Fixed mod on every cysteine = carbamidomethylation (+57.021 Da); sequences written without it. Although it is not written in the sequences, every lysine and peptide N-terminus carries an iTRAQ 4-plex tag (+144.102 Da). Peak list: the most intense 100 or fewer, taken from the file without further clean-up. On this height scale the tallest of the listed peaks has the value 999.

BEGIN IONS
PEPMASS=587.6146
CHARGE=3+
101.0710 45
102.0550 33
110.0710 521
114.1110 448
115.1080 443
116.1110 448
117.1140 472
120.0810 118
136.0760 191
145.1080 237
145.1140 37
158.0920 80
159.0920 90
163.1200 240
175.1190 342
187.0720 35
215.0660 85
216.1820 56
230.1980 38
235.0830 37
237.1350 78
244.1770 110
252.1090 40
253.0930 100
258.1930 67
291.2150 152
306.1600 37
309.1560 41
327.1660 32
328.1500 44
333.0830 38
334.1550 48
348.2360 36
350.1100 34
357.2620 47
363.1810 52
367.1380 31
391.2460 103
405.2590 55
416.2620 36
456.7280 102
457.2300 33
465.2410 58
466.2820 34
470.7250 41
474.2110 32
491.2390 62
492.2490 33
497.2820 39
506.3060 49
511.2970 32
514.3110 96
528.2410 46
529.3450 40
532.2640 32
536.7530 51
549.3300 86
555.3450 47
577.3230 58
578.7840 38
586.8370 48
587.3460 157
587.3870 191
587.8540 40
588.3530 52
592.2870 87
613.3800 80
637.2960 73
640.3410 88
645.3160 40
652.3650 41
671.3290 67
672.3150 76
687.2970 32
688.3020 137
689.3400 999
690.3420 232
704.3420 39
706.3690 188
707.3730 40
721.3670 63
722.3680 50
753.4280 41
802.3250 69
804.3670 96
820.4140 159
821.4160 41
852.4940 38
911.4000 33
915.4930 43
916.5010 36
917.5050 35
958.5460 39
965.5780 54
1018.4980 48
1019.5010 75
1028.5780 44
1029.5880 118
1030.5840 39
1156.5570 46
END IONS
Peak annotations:
mz,ion
175.1190,y1 +R
306.1600,y2 +M
363.1810,y3 +G
491.2390,y4 +Q
592.2870,y5 +T
689.3400,y6 +P
804.3670,y7 +D
528.2410,y9^2+ +NH
244.1770,b1 +V
391.2460,b2 +F
577.3230,b3 +W
706.3690,b4 +E
820.4140,b5 +N
536.7530,b7^2+ +HD
158.0920,y1-NH3
474.2110,y4-NH3
671.3290,y6-H2O
672.3150,y6-NH3
470.7250,b6-NH3^2+
216.1820,a1
549.3300,a3
252.1090,int(NH)
253.0930,int(HD)
309.1560,int(PTQ-H2O)
327.1660,int(PTQ)
334.1550,int(FW)
367.1380,int(NHD)
101.0710,immonium Q
102.0550,immonium E
110.0710,immonium H
120.0810,immonium F
159.0920,immonium W
145.1080,cleaved tag
114.1110,reporter ion
115.1080,reporter ion
116.1110,reporter ion
117.1140,reporter ion
690.3420,y6 13C
707.3730,b4 13C
821.4160,b5 13C
Putative peptide: VFWENHDPTQGMR
Estimated confidence: 99%
Other contenders: none in contention
Modifications: only the fixed ones
Theoretical neutral mass: 1759.8222 Da
Precursor error: -0.1 ppm
Matched intensity: 63%
Bonds covered: 12 of 12
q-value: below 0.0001
Protein match: Mitochondrial peptide methionine sulfoxide reductase (Msra, Q9D6Y7)
Residues: 134-146
Protein's organism: Mus musculus
Observed mass: 1759.822 Da
Order not fixed by the main ion series: none

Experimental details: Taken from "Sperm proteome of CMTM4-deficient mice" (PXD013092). Sample from Mus musculus. Sample conditions: material: sperm; itraq mix: Cmtm4 knockout and wild type. enzyme=trypsin. The mass spectrometer was Q Exactive.